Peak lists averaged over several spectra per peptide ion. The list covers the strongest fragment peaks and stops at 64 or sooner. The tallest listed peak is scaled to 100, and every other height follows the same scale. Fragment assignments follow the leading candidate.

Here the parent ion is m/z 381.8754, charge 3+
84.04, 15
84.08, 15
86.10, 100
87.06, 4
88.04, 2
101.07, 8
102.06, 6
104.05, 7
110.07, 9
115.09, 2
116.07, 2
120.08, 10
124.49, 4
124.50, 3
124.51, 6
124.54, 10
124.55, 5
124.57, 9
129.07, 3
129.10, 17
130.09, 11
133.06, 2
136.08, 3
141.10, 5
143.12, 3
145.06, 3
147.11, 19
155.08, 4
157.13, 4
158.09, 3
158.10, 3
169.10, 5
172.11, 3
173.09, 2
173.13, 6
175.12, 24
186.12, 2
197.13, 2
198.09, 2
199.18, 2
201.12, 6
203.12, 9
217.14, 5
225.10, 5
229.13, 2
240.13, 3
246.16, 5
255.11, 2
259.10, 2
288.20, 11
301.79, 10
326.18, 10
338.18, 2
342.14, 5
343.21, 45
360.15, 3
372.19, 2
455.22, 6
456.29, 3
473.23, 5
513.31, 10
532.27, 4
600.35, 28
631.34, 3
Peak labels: 175.12 y1 | 246.16 y2 | 343.21 y3 | 172.11 y3++ | 456.29 y4 | 513.31 y5 | 600.35 y6 | 201.12 b2 | 372.19 b4 | 473.23 b5 | 158.09 y1-NH3 | 229.13 y2-NH3 | 326.18 y3-NH3 | 240.13 b3-H2O | 455.22 b5-H2O | 173.13 a2 | 141.10 int. PA-CO | 145.06 int. SG | 155.08 int. TA-H2O | 169.10 int. PA | 173.09 int. TA | 259.10 int. SGN | 360.15 int. SGNT | 86.10 immonium L/I | 87.06 immonium N
Potential peptides:
1) LSGNTASGLPAR - confident
PTMs: none | Chemical formula: C47H82N16O17 | Monoisotopic mass: 1142.6044 Da | Share of listed intensity explained: 54% | Cleavages seen: 9 of 11 | From protein: Molybdopterin molybdenumtransferase (moeA, P12281) | Residues whose order the peaks leave open: L1-S2, G3-N4

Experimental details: Taxonomy: Escherichia coli. Fragmentation used: HCD.